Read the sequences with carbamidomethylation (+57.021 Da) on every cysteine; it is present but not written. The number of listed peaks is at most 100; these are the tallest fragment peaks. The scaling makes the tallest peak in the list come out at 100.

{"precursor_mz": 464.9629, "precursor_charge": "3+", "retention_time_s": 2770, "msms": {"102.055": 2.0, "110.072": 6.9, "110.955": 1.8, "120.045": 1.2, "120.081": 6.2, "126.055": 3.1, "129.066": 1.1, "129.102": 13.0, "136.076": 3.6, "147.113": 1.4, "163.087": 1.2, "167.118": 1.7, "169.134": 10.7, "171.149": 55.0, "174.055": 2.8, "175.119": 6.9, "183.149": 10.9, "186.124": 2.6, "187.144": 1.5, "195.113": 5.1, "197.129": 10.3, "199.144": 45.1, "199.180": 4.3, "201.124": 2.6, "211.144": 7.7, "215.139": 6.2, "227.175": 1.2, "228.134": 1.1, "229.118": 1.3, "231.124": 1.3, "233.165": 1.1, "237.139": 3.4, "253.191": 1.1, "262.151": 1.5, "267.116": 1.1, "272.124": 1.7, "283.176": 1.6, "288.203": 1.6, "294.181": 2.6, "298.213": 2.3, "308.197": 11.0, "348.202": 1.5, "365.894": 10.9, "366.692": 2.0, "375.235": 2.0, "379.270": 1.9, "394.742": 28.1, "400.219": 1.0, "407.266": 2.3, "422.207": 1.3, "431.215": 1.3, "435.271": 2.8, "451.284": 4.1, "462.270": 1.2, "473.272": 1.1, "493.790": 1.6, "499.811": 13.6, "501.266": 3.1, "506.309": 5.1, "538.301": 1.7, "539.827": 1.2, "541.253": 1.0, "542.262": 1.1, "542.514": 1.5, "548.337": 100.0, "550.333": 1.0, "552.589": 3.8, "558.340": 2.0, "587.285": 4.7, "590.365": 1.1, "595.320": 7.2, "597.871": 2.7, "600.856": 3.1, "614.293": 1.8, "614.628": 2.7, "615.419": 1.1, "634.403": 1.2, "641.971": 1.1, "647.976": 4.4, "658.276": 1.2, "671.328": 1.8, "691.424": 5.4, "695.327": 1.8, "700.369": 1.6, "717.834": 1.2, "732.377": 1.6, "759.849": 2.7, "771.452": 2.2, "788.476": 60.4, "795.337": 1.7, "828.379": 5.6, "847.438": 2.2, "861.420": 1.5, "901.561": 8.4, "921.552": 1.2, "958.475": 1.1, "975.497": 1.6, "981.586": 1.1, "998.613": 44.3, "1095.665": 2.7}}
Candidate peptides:
#1 VVVPPLPGKAFLR [confident]
Modified residues: none
Theoretical neutral mass: 1391.8653 Da
Share of listed intensity explained: 76%
Bond coverage: 11 of 12
Precursor neutral mass: 1391.867 Da
Fragment assignments: 175.119: y1; 288.203: y2; 435.271: y3; 506.309: y4; 634.403: y5; 691.424: y6; 788.476: y7; 394.742: y7++; 901.561: y8; 451.284: y8++; 998.613: y9; 499.811: y9++; 1095.665: y10; 548.337: y10++; 365.894: y10+++; 597.871: y11++; 199.144: b2; 298.213: b3; 771.452: y7-NH3; 981.586: y9-NH3; 539.827: y10-NH3++; 171.149: a2; 167.118: int. PP-CO; 169.134: int. VP-CO; 183.149: int. PL-CO; 186.124: int. GK; 195.113: int. PP; 197.129: int. VP; 211.144: int. PL; 283.176: int. PGK; 294.181: int. VPP; 308.197: int. PPL; 407.266: int. VPPL; 462.270: int. PPLPG; 590.365: int. PPLPGK; 120.081: imm(F)

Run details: Source species: Homo sapiens. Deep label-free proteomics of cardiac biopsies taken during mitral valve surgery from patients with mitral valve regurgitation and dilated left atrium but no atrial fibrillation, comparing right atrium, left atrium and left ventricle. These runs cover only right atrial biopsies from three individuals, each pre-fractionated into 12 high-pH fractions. Experimental condition: material: right atrium biopsy; clinical group: mitral valve regurgitation; fraction: 7. The digesting enzyme was trypsin. MS2 spectra: HCD, acquired on Q Exactive.